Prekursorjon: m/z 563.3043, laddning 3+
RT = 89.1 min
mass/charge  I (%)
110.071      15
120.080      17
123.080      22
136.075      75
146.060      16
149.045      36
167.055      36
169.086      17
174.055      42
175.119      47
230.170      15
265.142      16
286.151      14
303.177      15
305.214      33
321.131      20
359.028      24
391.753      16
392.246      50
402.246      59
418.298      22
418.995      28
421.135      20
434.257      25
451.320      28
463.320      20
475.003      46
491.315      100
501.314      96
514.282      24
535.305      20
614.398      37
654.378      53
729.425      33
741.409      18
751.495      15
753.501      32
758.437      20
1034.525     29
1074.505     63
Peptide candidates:
1. (tmtpro)-SVYSW(diox)DIVVQR (90%)
Chemical formula: C70[13C]7H119N17[15N]2O23; Precursor mass error: +0.5 ppm; Matched intensity: 58%; Source protein: Eukaryotic translation initiation factor 3 subunit D (Eif3d, O70194); Residues: 261-271; Protein's organism: Mus musculus; Precursor neutral mass: 1686.891 Da
What each peak is: 136.075 [imm(Y)], 175.119 [y1], 286.151 [y2-NH3], 303.177 [y2], 305.214 [intact tag], 392.246 [b1], 402.246 [y3], 421.135 [int(SW(diox)D)], 463.320 [a2], 491.315 [b2], 501.314 [y4], 614.398 [y5], 654.378 [b3], 729.425 [y6], 741.409 [b4], 1034.525 [y8], 1074.505 [b6]

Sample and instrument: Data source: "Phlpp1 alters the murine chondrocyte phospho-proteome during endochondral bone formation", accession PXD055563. The sample derives from Mus musculus. Conditions of this sample: material: chondrocytes; extract: phosphopeptide enriched (Fe-NTA); fraction: 09. Peptides were generated by digestion with trypsin. The measurements were made on Orbitrap Fusion Lumos.